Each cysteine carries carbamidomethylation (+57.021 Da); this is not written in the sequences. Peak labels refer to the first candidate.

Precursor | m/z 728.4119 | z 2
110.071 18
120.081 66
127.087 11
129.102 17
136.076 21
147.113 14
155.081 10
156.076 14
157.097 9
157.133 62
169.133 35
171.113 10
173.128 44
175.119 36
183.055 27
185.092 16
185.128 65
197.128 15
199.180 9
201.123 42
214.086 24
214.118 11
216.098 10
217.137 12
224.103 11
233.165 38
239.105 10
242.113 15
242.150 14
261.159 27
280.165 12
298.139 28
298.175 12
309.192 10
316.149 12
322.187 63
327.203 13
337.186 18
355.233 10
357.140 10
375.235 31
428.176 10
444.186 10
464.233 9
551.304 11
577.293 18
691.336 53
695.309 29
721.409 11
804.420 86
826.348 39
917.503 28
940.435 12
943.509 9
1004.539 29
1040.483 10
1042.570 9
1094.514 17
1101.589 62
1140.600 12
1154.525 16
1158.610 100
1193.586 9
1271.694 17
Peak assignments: 175.119 y1, 375.235 y3, 577.293 y5, 691.336 y6, 804.420 y7, 917.503 y8, 1004.539 y9, 1101.589 y10, 1158.610 y11, 1271.694 y12, 185.128 b2, 355.233 b4, 1140.600 y11-H2O, 157.133 a2, 127.087 internal GP-CO, 155.081 internal GP, 157.097 internal PS-CO, 171.113 internal IG, 173.128 internal SI-CO, 185.092 internal PS, 201.123 internal SI, 224.103 internal GPS-H2O, 242.113 internal GPS, 280.165 internal PSI-H2O, 298.139 internal SDL-H2O, 298.175 internal PSI, 316.149 internal SDL
Suggested sequence: ALIGPSILNSDLSR, probability 0.99
Modifications: none
Elemental formula: C63H110N18O21
Monoisotopic mass: 1454.8093 Da
Backbone bonds with an ion: 10 of 13

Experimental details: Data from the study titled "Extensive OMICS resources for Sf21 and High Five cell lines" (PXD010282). The study's record names Spodoptera frugiperda and Trichoplusia ni. Sample conditions: strain: Sf21; material: cells; extract: tryptic peptides, high pH reversed-phase prefractionated; method: MaxQuant Andromeda peak list, HCD FTMS. Proteins were cut into peptides with trypsin. Charge deconvolution was applied to those fragments whose charge was readable.